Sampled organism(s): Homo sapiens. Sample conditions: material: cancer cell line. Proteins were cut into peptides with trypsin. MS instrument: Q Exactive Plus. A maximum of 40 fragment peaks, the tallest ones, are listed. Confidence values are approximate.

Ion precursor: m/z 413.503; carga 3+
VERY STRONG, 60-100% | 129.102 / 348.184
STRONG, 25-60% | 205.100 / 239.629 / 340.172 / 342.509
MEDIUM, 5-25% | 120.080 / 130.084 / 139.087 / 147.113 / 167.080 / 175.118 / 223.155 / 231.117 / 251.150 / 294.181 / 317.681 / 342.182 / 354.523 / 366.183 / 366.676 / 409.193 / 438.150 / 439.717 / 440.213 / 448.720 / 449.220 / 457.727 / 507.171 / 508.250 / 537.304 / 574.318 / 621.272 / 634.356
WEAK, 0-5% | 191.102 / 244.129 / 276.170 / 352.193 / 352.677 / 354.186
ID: RS[+79.9663]NS[+79.9663]PDKFK, probability 99%
Modifications: phosphorylation on S2 and phosphorylation on S4; Formula: C46H77N15O21P2; Calculated mass: 1237.4894 Da; Cleavages seen: 5 of 8; Protein match: Coiled-coil domain-containing protein 6 (CCDC6, Q16204); Protein's organism: Homo sapiens; Neutral mass: 1237.487 Da; Residues the ladder does not order: R1-N3, D6-K7
Ions assigned:
120.080 → imm(F)
129.102 → y1-H2O
130.084 → y1-NH3
147.113 → y1
276.170 → y2-H2O
294.181 → y2
317.681 → y5++
340.172 → b3-H3PO4
352.193 → y6-H3PO4++
438.150 → b3
507.171 → b4-H3PO4
537.304 → y4
634.356 → y5